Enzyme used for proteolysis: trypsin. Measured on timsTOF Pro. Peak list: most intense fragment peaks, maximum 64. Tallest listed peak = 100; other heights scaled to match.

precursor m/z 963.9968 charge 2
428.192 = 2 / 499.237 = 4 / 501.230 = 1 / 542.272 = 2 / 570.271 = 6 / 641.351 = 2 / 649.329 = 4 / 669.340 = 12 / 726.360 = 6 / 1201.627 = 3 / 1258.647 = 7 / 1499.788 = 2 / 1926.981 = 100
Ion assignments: 428.192 (b4), 499.237 (b5), 542.272 (a6), 570.271 (b6), 649.329 (y5), 669.340 (b7), 726.360 (b8), 1201.627 (y10), 1258.647 (y11), 1499.788 (y14), 1926.981 (precursor)
ID: C[Carbamidomethyl]PAVAAVGPVENLPDYVR, fairly high, 90%
PTMs: carbamidomethylation on C1
Molecular formula: C85H135N23O26S
Monoisotopic mass: 1925.9669 Da
Bond coverage: 6 of 17
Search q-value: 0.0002
Observed mass: 1925.979 Da